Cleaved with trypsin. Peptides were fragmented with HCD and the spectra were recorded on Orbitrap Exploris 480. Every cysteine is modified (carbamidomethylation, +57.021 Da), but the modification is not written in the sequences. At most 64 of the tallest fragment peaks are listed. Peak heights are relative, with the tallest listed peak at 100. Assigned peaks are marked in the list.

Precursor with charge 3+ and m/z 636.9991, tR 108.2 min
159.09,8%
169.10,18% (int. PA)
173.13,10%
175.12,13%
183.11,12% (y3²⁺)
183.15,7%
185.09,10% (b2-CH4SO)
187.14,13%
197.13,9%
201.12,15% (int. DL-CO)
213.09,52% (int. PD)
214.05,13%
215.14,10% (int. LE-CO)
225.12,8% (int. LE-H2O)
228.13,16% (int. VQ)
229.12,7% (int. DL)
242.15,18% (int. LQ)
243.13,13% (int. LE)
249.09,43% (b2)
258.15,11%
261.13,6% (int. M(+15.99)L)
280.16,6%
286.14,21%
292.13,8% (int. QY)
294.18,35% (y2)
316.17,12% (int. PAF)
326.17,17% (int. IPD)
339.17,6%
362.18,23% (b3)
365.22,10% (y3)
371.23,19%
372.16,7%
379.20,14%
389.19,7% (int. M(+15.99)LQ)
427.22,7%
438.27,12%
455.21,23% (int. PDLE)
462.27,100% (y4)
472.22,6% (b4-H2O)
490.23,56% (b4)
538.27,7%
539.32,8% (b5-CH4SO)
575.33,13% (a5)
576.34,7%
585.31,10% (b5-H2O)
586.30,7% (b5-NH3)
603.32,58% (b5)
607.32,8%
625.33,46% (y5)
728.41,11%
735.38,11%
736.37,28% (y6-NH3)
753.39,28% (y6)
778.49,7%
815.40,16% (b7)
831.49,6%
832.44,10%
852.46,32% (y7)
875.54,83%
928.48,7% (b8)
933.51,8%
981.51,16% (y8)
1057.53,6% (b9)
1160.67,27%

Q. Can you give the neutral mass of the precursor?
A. First m/z − 1.00728, then × 3: 1907.975 Da.

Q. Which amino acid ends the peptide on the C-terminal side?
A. K (lysine).

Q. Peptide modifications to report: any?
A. Yes, it bears oxidation on M2.

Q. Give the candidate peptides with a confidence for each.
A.
1. TM(+15.99)LQIPDLEVQYPAFK [99%]

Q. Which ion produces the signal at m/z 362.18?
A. The peak at m/z 362.18 is b3: the first 3 residues (TML), charge 1+.

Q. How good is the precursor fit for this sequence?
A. Against the calculated m/z of 636.9974, the error is +2.7 ppm.